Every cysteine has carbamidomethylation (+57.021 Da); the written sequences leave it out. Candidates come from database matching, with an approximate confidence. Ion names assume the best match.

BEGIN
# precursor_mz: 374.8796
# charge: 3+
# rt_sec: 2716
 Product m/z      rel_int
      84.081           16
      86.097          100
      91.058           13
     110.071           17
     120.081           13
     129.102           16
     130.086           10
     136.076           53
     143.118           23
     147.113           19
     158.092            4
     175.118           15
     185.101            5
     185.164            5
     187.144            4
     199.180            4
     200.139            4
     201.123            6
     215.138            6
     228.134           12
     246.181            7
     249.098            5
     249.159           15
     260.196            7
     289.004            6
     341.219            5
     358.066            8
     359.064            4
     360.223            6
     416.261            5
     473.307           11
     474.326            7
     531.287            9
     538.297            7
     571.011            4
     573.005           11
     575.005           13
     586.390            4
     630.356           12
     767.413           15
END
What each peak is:
  86.097 immonium L/I
  110.071 immonium H
  158.092 y1-NH3
  175.118 y1
  199.180 a2
  416.261 y3
  531.287 y4
  630.356 y5
  767.413 y6
Best hit: ILEHVDQIR
Estimated confidence: near certain
Lower-ranked matches: none found
Formula: C49H83N15O15; Monoisotopic mass: 1121.6193 Da; Precursor mass error: -2.1 ppm; Explained intensity: 35%; Bonds covered: 5 of 8; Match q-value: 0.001; Residues whose order the peaks leave open: I1-E3, Q7-I8

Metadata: The sample derives from Schistosoma mansoni. Recorded for this sample: material: male head; time: adult, 45 days after mouse infection; sex: male. The proteins were cleaved with trypsin.